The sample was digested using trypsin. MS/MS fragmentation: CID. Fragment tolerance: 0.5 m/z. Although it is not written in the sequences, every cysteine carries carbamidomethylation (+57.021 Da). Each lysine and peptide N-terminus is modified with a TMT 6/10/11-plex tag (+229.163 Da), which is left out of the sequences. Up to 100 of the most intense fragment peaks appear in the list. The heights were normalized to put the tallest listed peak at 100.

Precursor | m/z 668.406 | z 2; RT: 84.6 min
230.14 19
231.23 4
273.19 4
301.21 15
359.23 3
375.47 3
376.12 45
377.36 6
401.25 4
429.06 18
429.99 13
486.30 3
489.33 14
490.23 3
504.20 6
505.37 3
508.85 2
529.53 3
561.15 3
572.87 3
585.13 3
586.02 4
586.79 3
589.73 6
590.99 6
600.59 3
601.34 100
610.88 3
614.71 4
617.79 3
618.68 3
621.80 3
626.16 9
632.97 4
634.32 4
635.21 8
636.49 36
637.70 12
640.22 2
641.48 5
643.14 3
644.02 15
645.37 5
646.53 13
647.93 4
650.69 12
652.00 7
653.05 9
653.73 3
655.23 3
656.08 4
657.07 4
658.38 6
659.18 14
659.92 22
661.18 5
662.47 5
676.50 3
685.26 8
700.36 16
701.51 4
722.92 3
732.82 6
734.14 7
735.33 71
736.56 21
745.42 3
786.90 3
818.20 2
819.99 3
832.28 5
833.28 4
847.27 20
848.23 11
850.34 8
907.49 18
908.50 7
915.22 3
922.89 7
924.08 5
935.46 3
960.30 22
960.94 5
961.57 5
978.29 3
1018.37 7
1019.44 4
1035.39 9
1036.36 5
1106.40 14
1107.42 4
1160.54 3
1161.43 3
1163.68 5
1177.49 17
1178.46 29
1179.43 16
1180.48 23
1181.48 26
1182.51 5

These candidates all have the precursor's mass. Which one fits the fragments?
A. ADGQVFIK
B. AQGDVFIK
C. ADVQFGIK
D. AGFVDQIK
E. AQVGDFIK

B, sequence AQGDVFIK.

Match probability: 99%
Matched peaks:
a1+	273.19
b1+	301.21
y1+	376.12
a2+	401.25
b2+	429.06
b3+	486.30
y2+	489.33
y2+ isotope	490.23
b4+	601.34
y3+	636.49
p-H2O++	659.18
b5+	700.36
b5+ isotope	701.51
y4+	735.33
b6+	847.27
b6+ isotope	848.23
y6+	907.49
y6+ isotope	908.50
b7+	960.30
y7+	1035.39
y7+ isotope	1036.36